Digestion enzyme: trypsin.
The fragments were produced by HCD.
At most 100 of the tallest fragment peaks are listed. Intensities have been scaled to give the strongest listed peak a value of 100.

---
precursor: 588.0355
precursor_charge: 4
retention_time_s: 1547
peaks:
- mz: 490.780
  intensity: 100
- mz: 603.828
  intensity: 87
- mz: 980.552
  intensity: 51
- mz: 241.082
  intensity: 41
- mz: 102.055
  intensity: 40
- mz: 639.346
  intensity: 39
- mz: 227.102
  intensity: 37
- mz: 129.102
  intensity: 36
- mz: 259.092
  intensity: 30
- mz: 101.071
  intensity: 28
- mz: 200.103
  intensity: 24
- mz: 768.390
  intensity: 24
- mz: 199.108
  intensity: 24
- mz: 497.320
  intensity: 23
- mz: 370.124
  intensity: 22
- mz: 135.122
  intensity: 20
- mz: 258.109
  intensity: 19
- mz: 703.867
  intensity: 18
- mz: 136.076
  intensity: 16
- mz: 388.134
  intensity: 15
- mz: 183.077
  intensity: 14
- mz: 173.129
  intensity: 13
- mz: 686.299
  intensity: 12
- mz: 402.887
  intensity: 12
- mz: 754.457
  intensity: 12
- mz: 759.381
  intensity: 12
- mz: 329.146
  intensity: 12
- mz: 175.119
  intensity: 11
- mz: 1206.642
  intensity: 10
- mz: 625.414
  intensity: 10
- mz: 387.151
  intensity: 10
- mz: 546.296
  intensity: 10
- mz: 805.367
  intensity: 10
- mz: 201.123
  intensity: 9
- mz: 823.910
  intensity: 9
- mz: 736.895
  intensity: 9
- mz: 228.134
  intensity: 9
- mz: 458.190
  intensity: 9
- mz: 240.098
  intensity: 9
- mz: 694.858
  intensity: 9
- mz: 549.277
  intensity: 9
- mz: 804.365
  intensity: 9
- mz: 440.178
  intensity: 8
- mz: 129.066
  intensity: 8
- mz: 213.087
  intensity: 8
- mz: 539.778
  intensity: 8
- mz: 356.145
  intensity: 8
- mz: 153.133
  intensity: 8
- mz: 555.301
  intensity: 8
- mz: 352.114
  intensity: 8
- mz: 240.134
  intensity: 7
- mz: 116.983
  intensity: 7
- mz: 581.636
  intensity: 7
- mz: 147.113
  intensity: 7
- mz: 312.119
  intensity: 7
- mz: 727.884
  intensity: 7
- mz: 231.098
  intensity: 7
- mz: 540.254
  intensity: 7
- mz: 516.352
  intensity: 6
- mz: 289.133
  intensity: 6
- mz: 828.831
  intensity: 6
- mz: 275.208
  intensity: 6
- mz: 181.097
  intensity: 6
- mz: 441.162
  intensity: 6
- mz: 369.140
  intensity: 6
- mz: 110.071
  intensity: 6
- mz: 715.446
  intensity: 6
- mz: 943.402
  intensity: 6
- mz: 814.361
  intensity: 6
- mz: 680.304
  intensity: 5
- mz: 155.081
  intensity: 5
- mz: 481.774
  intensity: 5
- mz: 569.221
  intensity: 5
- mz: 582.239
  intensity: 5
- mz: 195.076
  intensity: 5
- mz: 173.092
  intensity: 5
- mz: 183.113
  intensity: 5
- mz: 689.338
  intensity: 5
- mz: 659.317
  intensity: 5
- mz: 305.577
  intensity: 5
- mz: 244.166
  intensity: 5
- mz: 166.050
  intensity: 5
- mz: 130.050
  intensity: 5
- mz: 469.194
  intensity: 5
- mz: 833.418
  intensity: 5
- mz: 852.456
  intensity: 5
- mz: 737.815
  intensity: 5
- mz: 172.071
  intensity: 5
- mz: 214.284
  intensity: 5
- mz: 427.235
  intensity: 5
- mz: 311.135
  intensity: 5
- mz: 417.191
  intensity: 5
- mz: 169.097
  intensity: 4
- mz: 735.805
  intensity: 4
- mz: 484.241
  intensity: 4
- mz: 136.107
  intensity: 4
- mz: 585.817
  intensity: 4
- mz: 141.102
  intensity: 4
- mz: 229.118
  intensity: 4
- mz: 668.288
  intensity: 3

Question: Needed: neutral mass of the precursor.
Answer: By the relation M = (m/z − 1.00728) × 4, M is 2348.113 Da.

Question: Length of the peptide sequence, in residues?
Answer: 20 residues long.

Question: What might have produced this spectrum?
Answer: AQEEEVQEEAPEPEEKPRPK (prob. 0.99)

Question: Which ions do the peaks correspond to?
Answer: 147.113: y1 | 244.166: y2 | 497.320: y4 | 625.414: y5 | 754.457: y6 | 980.552: y8 | 490.780: y8²⁺ | 555.301: y9²⁺ | 1206.642: y10 | 603.828: y10²⁺ | 402.887: y10³⁺ | 639.346: y11²⁺ | 703.867: y12²⁺ | 768.390: y13²⁺ | 200.103: b2 | 329.146: b3 | 458.190: b4 | 686.299: b6 | 814.361: b7 | 943.402: b8 | 129.102: y1-H2O | 481.774: y8-H2O²⁺ | 546.296: y9-H2O²⁺ | 694.858: y12-H2O²⁺ | 759.381: y13-H2O²⁺ | 823.910: y14-NH3²⁺ | 183.077: b2-NH3 | 311.135: b3-H2O | 312.119: b3-NH3 | 440.178: b4-H2O | 441.162: b4-NH3 | 569.221: b5-H2O | 668.288: b6-H2O | 141.102: internal-AP-CO | 169.097: internal-AP | 199.108: internal-PE-CO | 201.123: internal-EV-CO | 227.102: internal-PE | 228.134: internal-VQ | 229.118: internal-EV | 231.098: internal-EE-CO | 240.098: internal-QE-H2O | 241.082: internal-EE-H2O | 258.109: internal-QE | 259.092: internal-EE | 356.145: internal-EPE | 369.140: internal-QEE-H2O | 370.124: internal-EEE-H2O | 387.151: internal-QEE | 388.134: internal-EEE | 484.241: internal-PEEK | 582.239: internal-PEPEE | 101.071: immonium Q | 102.055: immonium E

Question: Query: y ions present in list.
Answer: y1, y2, y4, y5, y6, y8, y9, y10, y11, y12 and y13.

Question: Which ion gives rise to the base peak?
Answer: You are looking at y8²⁺ at m/z 490.780, which corresponds to the last 8 residues (PEEKPRPK), charge 2+.

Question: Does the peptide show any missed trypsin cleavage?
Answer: No.

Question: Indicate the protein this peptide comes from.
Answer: Isoform B1e16 of Troponin T, fast skeletal muscle (Tnnt3, Q9QZ47-7), residues 19 to 38 (not unique: other genes encoding it, 1).